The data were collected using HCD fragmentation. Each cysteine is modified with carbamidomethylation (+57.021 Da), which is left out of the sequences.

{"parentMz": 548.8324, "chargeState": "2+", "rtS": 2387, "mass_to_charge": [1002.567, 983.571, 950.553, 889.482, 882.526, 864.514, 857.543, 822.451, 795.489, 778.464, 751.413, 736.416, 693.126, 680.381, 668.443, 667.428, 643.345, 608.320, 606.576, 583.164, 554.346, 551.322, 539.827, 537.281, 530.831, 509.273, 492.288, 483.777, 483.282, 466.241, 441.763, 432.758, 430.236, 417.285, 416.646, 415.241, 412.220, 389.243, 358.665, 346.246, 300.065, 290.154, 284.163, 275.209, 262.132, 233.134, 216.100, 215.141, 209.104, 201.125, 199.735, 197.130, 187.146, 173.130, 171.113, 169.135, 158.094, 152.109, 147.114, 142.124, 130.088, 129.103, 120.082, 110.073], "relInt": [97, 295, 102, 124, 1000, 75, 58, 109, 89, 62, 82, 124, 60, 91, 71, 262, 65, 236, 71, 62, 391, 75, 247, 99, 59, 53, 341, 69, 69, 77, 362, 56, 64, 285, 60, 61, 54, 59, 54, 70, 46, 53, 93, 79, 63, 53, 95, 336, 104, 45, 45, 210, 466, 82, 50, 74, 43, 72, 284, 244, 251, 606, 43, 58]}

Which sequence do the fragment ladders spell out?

The precursor has m/z 548.8324 and charge 2+, which gives a neutral mass of 1095.650 Da.

y ladder from the C-terminus, baseline water + proton = 19.018:
y1 147.114: +128.096 = K
y2 275.209: +128.095 = K
y3 346.246: +71.037 = A
y4 417.285: +71.039 = A
y5 554.346: +137.061 = H
y6 667.428: +113.082 = L/I
y7 795.489: +128.061 = Q
y8 882.526: +87.037 = S
y9 983.571: +101.045 = T
Spacing between the final y ion and MH+: 113.09 = L/I

b ions in order from the N-terminus, measured from a proton (1.007):
b2 215.141: +214.134 = a mass that would fit L/I + T
b4 430.236: +215.095 = a mass that would fit N + T, or Q + S
b6 680.381: +250.145 = a mass that would fit H + L/I
b7 751.413: +71.032 = A
b8 822.451: +71.038 = A
b9 950.553: +128.102 = K
From the last b ion up to MH+ less water: 128.09 = K

With a calculated mass of 1095.640 Da, LTSQLHAAKK is the matched peptide. The ladders do not distinguish L from I.

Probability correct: 99%
Assignments:
- y8, 882.526
- y1-H2O, 129.103
- a2, 187.146
- y5, 554.346
- y8^2, 441.763
- y9^2, 492.288
- b2, 215.141
- y9, 983.571
- y4, 417.285
- y1, 147.114
- y6, 667.428
- y1-NH3, 130.088
- parent-H2O^2, 539.827
- b2-H2O, 197.130
- b8, 822.451
- internal-HA, 209.104
- b9, 950.553
- internal-SQ, 216.100
- b3-H2O, 284.163
- b6, 680.381
- y7, 795.489
- b7, 751.413
- y2, 275.209
- internal-SQLH, 466.241
- y8-H2O, 864.514
- y3, 346.246
- y9-H2O^2, 483.282
- y9-NH3^2, 483.777
- b4, 430.236
- y7-NH3, 778.464
- immonium H, 110.073
- y8-H2O^2, 432.758
- b4-H2O, 412.220